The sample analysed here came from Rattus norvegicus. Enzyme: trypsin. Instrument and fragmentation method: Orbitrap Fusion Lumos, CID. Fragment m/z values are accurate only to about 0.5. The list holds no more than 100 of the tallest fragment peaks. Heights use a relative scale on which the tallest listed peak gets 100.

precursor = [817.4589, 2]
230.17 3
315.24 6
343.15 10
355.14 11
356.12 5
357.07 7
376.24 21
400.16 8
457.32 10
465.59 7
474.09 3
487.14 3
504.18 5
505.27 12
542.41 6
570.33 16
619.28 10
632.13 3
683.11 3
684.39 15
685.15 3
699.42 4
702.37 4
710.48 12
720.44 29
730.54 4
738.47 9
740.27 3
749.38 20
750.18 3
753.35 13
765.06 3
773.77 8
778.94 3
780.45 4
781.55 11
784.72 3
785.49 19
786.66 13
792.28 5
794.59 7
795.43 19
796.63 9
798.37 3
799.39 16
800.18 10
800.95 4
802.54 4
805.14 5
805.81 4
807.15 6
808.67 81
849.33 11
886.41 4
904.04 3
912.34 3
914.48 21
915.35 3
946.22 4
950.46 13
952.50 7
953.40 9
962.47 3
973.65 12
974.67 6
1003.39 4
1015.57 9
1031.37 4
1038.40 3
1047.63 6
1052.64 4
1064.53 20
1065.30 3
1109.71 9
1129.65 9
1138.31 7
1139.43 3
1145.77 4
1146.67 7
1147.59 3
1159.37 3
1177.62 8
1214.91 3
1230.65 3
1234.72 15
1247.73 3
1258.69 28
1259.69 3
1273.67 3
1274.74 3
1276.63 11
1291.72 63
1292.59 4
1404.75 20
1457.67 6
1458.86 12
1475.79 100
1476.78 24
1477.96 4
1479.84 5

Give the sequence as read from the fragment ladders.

Precursor m/z 817.4589 at 2+ works out to 1632.903 Da neutral mass.

y ladder as read from the C-terminus, with water plus a proton (19.018) as the base:
y1 376.24: +357.22 = K(+229.16)
y2 505.27: +129.03 = E
y3 619.28: +114.01 = N
y4 720.44: +101.16 = T
y5 849.33: +128.89 = E
y6 950.46: +101.13 = T
y7 1064.53: +114.07 = N
y8 1177.62: +113.09 = L/I
y9 1234.72: +57.10 = G
y10 1291.72: +57.00 = G
MH+ exceeds the last y ion by 342.19, corresponding to L/I with the terminal +229.16

Reading from the N-terminal end, the b series starts at a proton (1.007):
b1 343.15: +342.14 = L/I with the terminal +229.16
b2 400.16: +57.01 = G
b3 457.32: +57.16 = G
b4 570.33: +113.01 = L/I
b5 684.39: +114.06 = N
b6 785.49: +101.10 = T
b7 914.48: +128.99 = E
b8 1015.57: +101.09 = T
b9 1129.65: +114.08 = N
b10 1258.69: +129.04 = E
Step from the last b ion to MH+ less water: 357.21 = K(+229.16)

Peptide: [TMT6plex]-IGGLNTETNEK[TMT6plex] | calculated mass: 1632.909 Da. The steps do not tell L from I, so the letters chosen there are not shown by the ladders.

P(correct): 0.99
Labelled peaks:
315.24  a1
343.15  b1
376.24  y1
400.16  b2
457.32  b3
505.27  y2
542.41  a4
570.33  b4
619.28  y3
684.39  b5
702.37  y4-H2O
720.44  y4
785.49  b6
808.67  prec-H2O^2
849.33  y5
914.48  b7
915.35  b7 13C
950.46  y6
1015.57  b8
1064.53  y7
1129.65  b9
1177.62  y8
1230.65  a10
1234.72  y9
1258.69  b10
1259.69  b10 13C
1273.67  y10-H2O
1274.74  y10-H2O 13C
1291.72  y10
1292.59  y10 13C